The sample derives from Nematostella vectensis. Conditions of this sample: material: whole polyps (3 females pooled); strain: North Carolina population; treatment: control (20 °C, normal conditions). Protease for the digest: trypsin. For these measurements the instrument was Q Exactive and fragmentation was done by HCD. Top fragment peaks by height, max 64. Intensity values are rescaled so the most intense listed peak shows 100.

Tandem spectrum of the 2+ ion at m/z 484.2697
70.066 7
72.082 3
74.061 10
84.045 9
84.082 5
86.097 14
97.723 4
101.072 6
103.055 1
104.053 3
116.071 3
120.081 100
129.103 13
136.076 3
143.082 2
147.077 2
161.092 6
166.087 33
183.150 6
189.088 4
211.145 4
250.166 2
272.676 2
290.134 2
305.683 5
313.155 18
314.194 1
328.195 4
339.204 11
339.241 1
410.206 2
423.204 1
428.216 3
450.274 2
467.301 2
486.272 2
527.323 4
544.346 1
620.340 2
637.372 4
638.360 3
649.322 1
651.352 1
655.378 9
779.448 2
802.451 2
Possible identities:
1. TSKPIQFF (95%)
Calculated mass: 966.5175 Da; Error: +7.6 ppm; Intensity explained: 82%; Backbone bonds with an ion: 5 of 7; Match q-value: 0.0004; Protein match: ZP domain-containing protein (NEMVEDRAFT_v1g204835, A7S0C8); Position in protein: 274-281; Organism: Nematostella vectensis; Neutral mass: 966.525 Da; Residues whose order the peaks leave open: T1-S2, P4-I5
Matched peaks:
imm P	70.066
a1	74.061
imm Q-NH3	84.045
imm K-NH3	84.082
imm L/I	86.097
imm Q	101.072
imm F	120.081
a2	161.092
y1	166.087
int PI-CO	183.150
b2	189.088
int PI	211.145
y2	313.155
b6 2+	328.195
int PIQ	339.204
int KPI	339.241
y3-H2O	423.204
int KPIQ	467.301
int PIQF	486.272
b5	527.323
b6-H2O	637.372
b6-NH3	638.360
y5	651.352
b6	655.378
y6	779.448
b7	802.451